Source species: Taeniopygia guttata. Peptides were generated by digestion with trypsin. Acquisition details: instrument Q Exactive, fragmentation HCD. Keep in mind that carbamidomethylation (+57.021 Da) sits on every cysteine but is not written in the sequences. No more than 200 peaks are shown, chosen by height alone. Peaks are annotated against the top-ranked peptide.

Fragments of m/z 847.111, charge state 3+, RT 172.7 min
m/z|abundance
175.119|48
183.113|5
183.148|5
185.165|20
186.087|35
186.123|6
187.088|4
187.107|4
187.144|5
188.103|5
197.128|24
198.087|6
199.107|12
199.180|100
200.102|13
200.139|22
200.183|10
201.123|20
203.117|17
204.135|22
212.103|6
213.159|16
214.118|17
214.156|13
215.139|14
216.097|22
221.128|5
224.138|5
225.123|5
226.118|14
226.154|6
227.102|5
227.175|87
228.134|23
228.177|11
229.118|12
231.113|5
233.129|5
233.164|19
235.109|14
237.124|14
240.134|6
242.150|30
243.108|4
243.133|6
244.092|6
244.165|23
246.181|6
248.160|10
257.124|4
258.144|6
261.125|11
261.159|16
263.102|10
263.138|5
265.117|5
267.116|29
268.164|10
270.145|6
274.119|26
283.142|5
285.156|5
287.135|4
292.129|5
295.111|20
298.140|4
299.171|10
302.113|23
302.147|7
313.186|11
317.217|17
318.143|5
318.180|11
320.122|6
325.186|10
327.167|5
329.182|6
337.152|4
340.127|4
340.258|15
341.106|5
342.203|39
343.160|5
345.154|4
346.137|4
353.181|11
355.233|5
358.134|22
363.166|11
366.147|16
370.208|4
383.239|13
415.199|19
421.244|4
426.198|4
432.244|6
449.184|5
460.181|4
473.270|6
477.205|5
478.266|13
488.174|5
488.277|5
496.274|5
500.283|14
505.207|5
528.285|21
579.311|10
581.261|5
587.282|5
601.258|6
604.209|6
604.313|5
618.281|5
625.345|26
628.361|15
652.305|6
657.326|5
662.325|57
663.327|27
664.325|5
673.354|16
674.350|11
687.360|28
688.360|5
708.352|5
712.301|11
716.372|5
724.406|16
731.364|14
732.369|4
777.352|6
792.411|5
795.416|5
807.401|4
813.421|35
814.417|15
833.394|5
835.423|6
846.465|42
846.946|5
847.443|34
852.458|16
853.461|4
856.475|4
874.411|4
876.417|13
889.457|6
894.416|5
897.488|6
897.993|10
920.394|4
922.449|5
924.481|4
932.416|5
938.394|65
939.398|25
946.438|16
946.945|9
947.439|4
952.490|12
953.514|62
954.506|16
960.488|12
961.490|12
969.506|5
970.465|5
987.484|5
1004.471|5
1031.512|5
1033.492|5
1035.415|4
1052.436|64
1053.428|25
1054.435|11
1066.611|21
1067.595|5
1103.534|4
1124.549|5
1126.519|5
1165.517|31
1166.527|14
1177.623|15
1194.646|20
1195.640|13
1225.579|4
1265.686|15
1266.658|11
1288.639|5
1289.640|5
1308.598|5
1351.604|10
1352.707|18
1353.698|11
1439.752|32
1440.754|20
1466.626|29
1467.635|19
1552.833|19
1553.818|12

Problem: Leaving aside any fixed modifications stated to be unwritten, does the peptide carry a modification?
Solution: None.

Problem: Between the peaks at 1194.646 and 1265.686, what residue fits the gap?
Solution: Here the gap is 71.040, a match for alanine (A) with its residue mass of 71.037.

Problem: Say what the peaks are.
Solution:
ion	m/z
y2	246.181
y3	383.239
y5	625.345
y6	724.406
y7	852.458
y8	953.514
y9	1066.611
y10	1194.646
y11	1265.686
y12	1352.707
y13	1439.752
y14	1552.833
y17^2+	897.488
y22^2+	1177.623
b2	186.087
b3	243.108
b4	358.134
b5	505.207
b6	618.281
b9	874.411
b10	987.484
y7-NH3	835.423
b4-H2O	340.127
b4-NH3	341.106
b5-NH3	488.174
b6-NH3	601.258
b10-NH3	970.465
a5	477.205
y7 iso1	853.461
y17^2+ iso1	897.993
y10 iso1	1195.640
y12 iso1	1353.698
y13 iso1	1440.754

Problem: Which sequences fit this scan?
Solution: {"NAGDFLQAGILSSAQITQVNQHVK": "99%"}
Probably mixed in: LIDWINPEMMDSTK, charge 2, m/z 846.91; its peaks: b2 227.175, y2 248.160, b3 342.203, y6 712.301, y8 938.394, y9 1052.436, y10 1165.517, y12 1466.626